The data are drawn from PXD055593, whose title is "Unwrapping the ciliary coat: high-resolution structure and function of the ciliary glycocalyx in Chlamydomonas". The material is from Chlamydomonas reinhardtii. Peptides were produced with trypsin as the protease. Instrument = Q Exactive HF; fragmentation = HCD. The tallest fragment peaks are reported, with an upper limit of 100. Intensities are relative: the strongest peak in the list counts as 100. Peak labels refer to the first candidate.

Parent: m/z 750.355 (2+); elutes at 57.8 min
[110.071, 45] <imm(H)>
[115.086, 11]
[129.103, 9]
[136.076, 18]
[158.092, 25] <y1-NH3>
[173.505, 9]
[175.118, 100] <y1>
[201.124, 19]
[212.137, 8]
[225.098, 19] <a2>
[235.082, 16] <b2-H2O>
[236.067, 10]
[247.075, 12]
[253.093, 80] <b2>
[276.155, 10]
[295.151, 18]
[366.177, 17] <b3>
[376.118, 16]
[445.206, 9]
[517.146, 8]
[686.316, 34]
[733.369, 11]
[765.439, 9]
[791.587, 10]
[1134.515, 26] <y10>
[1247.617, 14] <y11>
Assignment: DHLTETDEEIAAR
ID confidence: 0.90
Chemical formula: C61H98N18O26
Theoretical neutral mass: 1498.6900 Da
Share of listed intensity explained: 61%
Bond coverage: 3 of 12
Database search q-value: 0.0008
Species: Chlamydomonas reinhardtii
Order not fixed by the main ion series: D1-H2, T4-A12